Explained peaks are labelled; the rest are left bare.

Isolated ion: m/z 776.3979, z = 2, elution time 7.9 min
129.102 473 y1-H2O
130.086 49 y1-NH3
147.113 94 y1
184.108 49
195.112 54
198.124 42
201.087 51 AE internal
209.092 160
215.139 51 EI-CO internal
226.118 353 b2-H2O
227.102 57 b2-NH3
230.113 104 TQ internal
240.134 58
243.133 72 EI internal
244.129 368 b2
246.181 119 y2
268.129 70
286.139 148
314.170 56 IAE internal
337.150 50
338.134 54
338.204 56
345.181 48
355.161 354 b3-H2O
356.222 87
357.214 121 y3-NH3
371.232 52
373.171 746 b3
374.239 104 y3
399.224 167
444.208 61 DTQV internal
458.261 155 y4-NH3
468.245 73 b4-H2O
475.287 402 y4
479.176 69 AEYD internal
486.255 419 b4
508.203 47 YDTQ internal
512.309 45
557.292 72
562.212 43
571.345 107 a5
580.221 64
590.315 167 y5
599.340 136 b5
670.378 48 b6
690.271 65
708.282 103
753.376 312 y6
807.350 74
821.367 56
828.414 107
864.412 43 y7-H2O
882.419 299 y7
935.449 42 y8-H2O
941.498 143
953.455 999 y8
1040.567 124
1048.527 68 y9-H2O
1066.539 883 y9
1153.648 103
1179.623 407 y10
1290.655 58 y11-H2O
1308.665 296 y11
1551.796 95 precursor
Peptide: DKEIIAEYDTQVK [confident]
Modifications: none | Theoretical neutral mass: 1550.7828 Da | Precursor error: -1.0 ppm | Explained intensity: 80% | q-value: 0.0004 | Measured neutral mass: 1550.781 Da

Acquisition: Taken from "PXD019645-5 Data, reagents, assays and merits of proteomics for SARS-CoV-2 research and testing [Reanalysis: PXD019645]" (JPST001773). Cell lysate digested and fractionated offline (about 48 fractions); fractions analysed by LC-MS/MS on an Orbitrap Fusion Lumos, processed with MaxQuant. The digest was prepared with trypsin. Tandem mass spectra were obtained on Orbitrap Fusion Lumos.